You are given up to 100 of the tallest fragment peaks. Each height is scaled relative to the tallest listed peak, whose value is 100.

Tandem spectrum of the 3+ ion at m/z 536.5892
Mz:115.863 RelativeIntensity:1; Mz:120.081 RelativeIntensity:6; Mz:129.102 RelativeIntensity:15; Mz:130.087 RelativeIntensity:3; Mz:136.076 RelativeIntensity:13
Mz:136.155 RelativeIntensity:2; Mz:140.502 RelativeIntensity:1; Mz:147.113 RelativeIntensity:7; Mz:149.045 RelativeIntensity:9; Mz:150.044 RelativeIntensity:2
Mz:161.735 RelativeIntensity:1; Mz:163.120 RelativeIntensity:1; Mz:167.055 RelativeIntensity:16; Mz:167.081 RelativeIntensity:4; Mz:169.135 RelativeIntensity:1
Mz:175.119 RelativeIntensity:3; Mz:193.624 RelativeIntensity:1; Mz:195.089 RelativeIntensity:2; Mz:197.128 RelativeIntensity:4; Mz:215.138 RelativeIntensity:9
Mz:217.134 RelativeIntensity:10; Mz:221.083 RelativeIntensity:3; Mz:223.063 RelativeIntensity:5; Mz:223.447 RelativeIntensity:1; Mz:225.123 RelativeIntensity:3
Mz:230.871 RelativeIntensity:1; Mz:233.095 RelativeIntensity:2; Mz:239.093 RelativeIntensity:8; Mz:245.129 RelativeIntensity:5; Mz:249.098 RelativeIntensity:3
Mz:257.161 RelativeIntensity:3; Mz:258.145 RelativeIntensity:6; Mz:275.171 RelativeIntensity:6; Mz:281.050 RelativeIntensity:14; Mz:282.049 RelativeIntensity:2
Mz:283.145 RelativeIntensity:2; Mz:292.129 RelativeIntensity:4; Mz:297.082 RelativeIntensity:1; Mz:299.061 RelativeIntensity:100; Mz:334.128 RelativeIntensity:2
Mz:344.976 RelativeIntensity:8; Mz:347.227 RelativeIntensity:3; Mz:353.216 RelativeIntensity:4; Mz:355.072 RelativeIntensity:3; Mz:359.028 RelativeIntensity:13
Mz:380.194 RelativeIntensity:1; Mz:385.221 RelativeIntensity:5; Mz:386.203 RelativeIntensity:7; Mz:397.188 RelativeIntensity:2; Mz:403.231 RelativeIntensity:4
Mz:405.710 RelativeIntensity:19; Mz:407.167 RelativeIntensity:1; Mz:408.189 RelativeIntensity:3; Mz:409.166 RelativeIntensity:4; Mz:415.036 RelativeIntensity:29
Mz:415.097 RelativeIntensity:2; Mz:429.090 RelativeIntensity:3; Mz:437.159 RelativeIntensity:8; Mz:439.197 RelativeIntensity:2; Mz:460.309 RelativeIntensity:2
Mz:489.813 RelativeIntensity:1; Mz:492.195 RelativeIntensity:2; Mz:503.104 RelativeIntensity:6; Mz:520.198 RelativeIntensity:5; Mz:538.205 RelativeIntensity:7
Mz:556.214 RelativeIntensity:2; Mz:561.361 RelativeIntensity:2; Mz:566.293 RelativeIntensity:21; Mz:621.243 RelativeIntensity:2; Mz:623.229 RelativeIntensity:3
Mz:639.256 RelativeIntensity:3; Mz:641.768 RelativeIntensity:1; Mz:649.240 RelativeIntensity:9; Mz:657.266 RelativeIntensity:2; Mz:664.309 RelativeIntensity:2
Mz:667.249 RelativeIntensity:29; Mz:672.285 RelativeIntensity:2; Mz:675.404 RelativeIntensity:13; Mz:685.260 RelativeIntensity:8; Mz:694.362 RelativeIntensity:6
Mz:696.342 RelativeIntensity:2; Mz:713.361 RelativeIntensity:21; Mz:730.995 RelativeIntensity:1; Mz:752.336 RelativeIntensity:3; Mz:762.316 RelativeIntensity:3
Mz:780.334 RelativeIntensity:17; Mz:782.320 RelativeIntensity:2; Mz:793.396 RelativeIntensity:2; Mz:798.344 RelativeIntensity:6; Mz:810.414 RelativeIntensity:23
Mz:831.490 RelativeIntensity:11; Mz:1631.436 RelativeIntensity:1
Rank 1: EMGHTELPFYQQK (confident)
Modified residues: none | Chemical formula: C72H106N18O22S | Precursor error: +0.5 ppm | Share of listed intensity explained: 40% | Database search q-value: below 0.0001 | Species: Bacillus atrophaeus | Observed mass: 1606.746 Da
Assignments: 147.113 = y(1) +K | 275.171 = y(2) +Q | 403.231 = y(3) +Q | 566.293 = y(4) +Y | 713.361 = y(5) +F | 810.414 = y(6) +P | 405.710 = y(6)^2 | 556.214 = b(5) | 685.260 = b(6) +E | 798.344 = b(7) +L | 129.102 = y(1)-18 | 130.087 = y(1)-17 | 257.161 = y(2)-18 | 258.145 = y(2)-17 | 385.221 = y(3)-18 | 386.203 = y(3)-17 | 437.159 = b(4)-18 | 538.205 = b(5)-18 | 667.249 = b(6)-18 | 334.128 = b(6)-18^2 | 780.334 = b(7)-18 | 439.197 = b(8)-18^2 | 233.095 = a(2) | 657.266 = a(6) | 408.189 = int PFY | 664.309 = int PFYQQ | 120.081 = Imm-F | 136.076 = Imm-Y

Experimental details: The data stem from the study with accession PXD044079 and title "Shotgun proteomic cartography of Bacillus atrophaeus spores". Taxonomy: Bacillus atrophaeus ATCC 9372. Conditions of this sample: strain: ATCC 9372; material: spores; extract: SDS-PAGE single band, trypsin digest. Enzyme used for proteolysis: trypsin. These spectra were measured on Q Exactive HF.